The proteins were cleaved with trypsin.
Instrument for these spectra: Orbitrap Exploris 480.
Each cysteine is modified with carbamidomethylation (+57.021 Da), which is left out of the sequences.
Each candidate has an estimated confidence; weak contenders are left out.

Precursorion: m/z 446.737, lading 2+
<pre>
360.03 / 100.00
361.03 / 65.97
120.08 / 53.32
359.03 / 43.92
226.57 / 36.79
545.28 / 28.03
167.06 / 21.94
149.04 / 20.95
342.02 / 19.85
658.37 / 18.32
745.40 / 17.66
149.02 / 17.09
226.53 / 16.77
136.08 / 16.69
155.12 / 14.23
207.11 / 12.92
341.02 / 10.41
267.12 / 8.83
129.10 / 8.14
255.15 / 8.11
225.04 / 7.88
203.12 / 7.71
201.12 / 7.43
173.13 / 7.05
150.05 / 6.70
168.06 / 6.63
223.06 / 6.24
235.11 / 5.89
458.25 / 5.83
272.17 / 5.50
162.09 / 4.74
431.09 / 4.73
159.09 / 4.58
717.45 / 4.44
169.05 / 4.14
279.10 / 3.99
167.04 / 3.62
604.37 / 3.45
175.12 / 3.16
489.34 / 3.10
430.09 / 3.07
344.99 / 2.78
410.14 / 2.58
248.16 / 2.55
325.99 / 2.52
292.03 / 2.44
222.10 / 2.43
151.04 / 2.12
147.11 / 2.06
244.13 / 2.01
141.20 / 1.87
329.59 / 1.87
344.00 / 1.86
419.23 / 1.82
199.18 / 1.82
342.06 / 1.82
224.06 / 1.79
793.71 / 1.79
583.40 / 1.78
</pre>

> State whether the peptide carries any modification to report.
None to report.

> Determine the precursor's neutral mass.
Result 891.459 Da; calc: (m/z − 1.00728) × 2.

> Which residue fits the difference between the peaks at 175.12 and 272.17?
Gap: 97.05 | Match: proline (P) | Residue mass: 97.05

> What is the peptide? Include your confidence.
FSISWPR [confident, 99%]

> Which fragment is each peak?
120.08 = imm(F), 545.28 = y4, 658.37 = y5, 745.40 = y6, 207.11 = a2, 255.15 = y2-NH3, 235.11 = b2, 458.25 = y3, 272.17 = y2, 159.09 = imm(W), 175.12 = y1

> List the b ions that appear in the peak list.
b2.